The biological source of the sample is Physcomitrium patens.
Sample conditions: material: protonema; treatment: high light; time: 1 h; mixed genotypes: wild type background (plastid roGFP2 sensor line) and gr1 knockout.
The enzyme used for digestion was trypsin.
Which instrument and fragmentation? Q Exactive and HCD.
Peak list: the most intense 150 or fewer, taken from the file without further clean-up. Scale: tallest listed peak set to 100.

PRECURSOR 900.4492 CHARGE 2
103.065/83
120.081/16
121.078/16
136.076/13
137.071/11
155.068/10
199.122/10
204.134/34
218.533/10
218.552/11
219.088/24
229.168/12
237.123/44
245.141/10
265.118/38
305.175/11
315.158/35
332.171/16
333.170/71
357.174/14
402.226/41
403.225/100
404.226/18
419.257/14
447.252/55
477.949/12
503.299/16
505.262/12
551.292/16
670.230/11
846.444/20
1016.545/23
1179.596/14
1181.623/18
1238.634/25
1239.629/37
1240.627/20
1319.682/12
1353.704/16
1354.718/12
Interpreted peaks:
mz,ion
204.13,y2
503.30,y4
846.44,y7
1016.55,y9
1179.60,y10
265.12,b2
237.12,a2
136.08,Imm-Y
ID: TYLDQYGIDDIWIGK, probability 90%
Modified residues: none
Chemical formula: C84H122N18O26
Monoisotopic mass: 1798.8778 Da
Mass error: +3.4 ppm
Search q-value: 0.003
Protein: Ent-kaurene synthase CPS/KS, chloroplastic (CPS/KS, A5A8G0)
Position in protein: 533-547
Species: Physcomitrium patens
Measured neutral mass: 1798.884 Da
Order not shown by the fragments: T1-Y2, L3-Q5, G7-I8, D9-I11, W12-I13, G14-K15